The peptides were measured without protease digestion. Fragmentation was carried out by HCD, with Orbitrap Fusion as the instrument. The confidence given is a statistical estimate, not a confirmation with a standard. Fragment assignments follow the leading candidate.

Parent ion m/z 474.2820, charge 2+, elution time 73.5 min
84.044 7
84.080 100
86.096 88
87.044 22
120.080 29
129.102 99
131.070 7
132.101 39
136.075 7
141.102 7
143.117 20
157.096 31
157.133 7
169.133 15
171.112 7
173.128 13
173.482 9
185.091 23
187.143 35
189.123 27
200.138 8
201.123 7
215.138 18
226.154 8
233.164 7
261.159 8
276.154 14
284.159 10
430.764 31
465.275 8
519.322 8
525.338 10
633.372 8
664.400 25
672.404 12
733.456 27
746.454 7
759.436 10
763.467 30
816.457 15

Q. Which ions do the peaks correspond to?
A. y1 (132.101), y2 (189.123), y3 (276.154), y6 (664.400), y7 (763.467), y8^2 (430.764), b2 (185.091), b3 (284.159), b5 (525.338), b6 (672.404), b7 (759.436), b8 (816.457), y2-18 (171.112), a2 (157.096), precursor-18^2 (465.275), internal LF-28 (233.164), internal LF (261.159), imm. K-17 (84.080), imm. L/I (86.096), imm. F (120.080)

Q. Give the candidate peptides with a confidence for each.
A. {"SPVKLFSGL": "99%"}

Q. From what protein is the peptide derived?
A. Disks large-associated protein 5 (DLGAP5, Q15398), residues 618 to 626.

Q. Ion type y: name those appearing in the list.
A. y1, y2, y3, y6, y7 and y8.